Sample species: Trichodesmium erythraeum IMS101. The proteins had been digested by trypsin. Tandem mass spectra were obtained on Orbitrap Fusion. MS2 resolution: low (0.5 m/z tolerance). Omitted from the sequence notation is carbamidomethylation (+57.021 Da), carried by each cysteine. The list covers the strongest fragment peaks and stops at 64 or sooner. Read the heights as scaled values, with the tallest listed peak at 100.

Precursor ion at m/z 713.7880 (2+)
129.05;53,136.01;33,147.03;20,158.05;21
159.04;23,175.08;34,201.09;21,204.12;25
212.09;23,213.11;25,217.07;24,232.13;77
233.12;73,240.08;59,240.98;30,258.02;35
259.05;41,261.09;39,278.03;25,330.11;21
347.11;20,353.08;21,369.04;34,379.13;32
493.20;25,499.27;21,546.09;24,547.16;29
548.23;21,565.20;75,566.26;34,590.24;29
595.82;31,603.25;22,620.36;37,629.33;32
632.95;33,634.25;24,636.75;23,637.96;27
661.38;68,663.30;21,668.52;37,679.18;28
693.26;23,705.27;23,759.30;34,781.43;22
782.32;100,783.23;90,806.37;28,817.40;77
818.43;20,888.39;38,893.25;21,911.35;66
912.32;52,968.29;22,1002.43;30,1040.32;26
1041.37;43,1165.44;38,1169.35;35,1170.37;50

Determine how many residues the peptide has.
Its length is 11 residues.

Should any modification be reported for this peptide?
Modifications to report: none.

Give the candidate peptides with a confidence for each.
#1 EQEEEGCWFGR, near certain, 99%

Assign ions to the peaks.
m/z 158.05: y1-NH3
m/z 159.04: imm. W
m/z 175.08: y1
m/z 232.13: y2
m/z 240.08: b2-H2O
m/z 258.02: b2
m/z 369.04: b3-H2O
m/z 379.13: y3
m/z 499.27: b4-NH3
m/z 547.16: y4-H2O
m/z 565.20: y4
m/z 566.26: y4 13C
m/z 782.32: y6
m/z 893.25: y7-H2O
m/z 911.35: y7
m/z 1040.32: y8
m/z 1169.35: y9

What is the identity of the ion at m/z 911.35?
m/z 911.35 is assigned as y7, that is, the last 7 residues (EGCWFGR), charge 1+.

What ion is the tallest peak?
At m/z 782.32 the ion is y6, which denotes the last 6 residues (GCWFGR), charge 1+.

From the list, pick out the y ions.
y1, y2, y3, y4, y6, y7, y8 and y9.

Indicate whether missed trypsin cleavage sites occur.
No missed sites.